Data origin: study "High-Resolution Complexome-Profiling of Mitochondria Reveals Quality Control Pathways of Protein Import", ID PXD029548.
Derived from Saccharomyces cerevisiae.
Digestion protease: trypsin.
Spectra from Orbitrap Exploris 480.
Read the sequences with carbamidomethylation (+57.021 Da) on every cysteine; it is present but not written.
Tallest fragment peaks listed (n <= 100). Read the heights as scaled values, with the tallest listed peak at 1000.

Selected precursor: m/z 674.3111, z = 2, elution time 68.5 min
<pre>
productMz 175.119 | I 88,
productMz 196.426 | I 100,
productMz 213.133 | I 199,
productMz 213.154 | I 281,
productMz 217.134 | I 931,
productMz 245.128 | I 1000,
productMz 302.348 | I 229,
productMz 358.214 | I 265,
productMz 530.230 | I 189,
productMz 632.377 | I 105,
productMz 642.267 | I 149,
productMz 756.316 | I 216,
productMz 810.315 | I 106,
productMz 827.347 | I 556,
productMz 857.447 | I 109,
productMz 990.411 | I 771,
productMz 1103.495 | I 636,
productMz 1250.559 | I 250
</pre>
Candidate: PFLYANSCYGR
Assignment confidence: secure
Other contenders: none close
Modified residues: only the fixed ones | Chemical formula: C61H86N16O17S | Calculated mass: 1346.6078 Da | Error: -0.1 ppm | Matched intensity: 80% | Bond coverage: 7 of 10 | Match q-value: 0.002 | Neutral mass: 1346.608 Da
Labelled peaks: {"175.119": "y1", "217.134": "a2", "245.128": "b2", "358.214": "b3", "642.267": "y5", "756.316": "y6", "810.315": "y7-NH3", "827.347": "y7", "990.411": "y8", "1103.495": "y9", "1250.559": "y10"}